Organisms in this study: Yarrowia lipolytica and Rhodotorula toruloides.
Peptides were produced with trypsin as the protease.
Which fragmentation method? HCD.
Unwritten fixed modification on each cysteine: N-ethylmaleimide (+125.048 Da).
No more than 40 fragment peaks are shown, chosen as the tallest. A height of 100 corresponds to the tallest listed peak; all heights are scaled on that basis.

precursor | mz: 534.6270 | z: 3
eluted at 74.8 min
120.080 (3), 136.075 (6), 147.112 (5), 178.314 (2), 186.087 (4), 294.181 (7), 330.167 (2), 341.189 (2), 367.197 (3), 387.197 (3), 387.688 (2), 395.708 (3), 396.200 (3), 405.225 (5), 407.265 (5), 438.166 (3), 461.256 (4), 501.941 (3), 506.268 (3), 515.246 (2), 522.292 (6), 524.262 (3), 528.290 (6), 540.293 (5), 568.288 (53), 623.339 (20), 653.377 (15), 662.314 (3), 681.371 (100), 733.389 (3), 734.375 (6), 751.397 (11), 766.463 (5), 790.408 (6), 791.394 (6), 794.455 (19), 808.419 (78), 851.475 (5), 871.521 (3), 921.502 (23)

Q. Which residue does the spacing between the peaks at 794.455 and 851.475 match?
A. Subtraction gives 57.020, which matches the residue mass of glycine (G) (57.021).

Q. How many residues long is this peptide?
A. Residues: 13.

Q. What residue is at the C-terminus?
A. It is lysine (K).

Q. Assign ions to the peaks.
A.
y1 +K: 147.112
y2 +F: 294.181
y3 +L: 407.265
y4 +D: 522.292
y5 +T: 623.339
y6 +Q: 751.397
y7 +G: 808.419
y8 +L: 921.502
y8++: 461.256
b3 +RFT: 405.225
b4 +Y: 568.288
b5 +L: 681.371
b5++: 341.189
b6 +L: 794.455
b7 +G: 851.475
y6-H2O: 733.389
y6-NH3: 734.375
y6-H2O++: 367.197
y7-H2O: 790.408
y7-NH3: 791.394
y7-H2O++: 395.708
y7-NH3++: 396.200
a4: 540.293
a5: 653.377
a6: 766.463
internal GQ: 186.087
internal TDL: 330.167
imm(F): 120.080
imm(Y): 136.075

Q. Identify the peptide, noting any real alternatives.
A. RFTYLLGQTDLFK (near certain, 99%)